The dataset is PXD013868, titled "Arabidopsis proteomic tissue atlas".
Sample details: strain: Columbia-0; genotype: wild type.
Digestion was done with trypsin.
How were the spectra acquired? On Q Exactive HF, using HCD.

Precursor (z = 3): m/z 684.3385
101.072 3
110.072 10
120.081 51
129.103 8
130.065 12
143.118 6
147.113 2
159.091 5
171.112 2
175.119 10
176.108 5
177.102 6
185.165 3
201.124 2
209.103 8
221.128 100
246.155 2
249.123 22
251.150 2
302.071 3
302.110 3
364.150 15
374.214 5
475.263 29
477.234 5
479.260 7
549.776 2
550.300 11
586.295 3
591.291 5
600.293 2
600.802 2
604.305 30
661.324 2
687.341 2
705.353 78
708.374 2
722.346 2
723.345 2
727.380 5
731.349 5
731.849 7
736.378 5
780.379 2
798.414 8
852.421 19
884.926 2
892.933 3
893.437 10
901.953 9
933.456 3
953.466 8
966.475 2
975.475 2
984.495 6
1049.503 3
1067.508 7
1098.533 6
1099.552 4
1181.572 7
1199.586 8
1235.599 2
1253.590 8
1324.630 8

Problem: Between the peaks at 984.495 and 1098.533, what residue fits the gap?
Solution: A residue mass of 114.043, that of asparagine (N), matches the observed gap of 114.038.

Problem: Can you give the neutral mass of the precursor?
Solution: Applying (m/z − 1.00728) × 3 yields 2049.994 Da.

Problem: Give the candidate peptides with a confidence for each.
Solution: TFDLIHAWNTFTETQAR
Estimated probability: 99%

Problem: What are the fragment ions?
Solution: 175.119 y1; 246.155 y2; 374.214 y3; 475.263 y4; 604.305 y5; 705.353 y6; 852.421 y7; 953.466 y8; 1067.508 y9; 1253.590 y10; 1324.630 y11; 731.349 y12^2; 901.953 y15^2; 975.475 y16^2; 249.123 b2; 364.150 b3; 477.234 b4; 727.380 b6; 798.414 b7; 984.495 b8; 1098.533 b9; 549.776 b9^2; 1199.586 b10; 600.293 b10^2; 586.295 y5-18; 687.341 y6-18; 1049.503 y9-18; 722.346 y12-18^2; 892.933 y15-18^2; 893.437 y15-17^2; 966.475 b8-18; 1181.572 b10-18; 591.291 b10-18^2; 221.128 a2; 209.103 int HA; 251.150 int IH; 479.260 int DLIH; 101.072 Imm-Q; 110.072 Imm-H; 120.081 Imm-F; 159.091 Imm-W; 731.849 y12^2+i